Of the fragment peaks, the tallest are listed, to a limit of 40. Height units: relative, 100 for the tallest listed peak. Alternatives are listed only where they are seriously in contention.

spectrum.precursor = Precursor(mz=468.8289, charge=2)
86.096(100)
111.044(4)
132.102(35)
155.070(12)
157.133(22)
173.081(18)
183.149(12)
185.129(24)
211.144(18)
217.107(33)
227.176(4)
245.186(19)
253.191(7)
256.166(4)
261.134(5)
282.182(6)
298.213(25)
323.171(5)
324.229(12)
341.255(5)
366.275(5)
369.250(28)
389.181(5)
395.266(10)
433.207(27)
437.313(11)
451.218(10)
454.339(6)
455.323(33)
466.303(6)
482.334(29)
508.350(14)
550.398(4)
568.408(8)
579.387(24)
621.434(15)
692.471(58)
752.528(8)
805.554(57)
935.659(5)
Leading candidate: ALLALPLLL
Match confidence: 0.99
Alternatives: none
Mods: none; Calculated mass: 935.6419 Da; Precursor error: +1.4 ppm; Share of listed intensity explained: 76%; Bonds covered: 7 of 8; Protein: Microfibril-associated glycoprotein 4 (MFAP4, P55083); Precursor neutral mass: 935.643 Da
Peak assignments: 86.096 Imm-L/I, 132.102 y1, 157.133 a2, 183.149 int(LP-CO), 185.129 b2, 211.144 int(LP), 227.176 y2-H2O, 245.186 y2, 282.182 int(ALP), 298.213 b3, 324.229 int(LPL), 341.255 a4, 369.250 b4, 395.266 int(LALP), 437.313 y4-H2O, 454.339 a5, 455.323 y4, 482.334 b5, 568.408 y5, 579.387 b6, 692.471 b7, 752.528 y7, 805.554 b8

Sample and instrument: Organism(s): Homo sapiens. The sample: run type: fraction series; strain: SK-N-MC expressing HLA-A*02:01; material: cells; health: Ewing sarcoma; treatment: untreated; extract: HLA class I peptides (bb7.2 immunoprecipitation); fraction: 8. The workflow contained no protease digestion step. The experiment used Orbitrap Fusion as its mass spectrometer.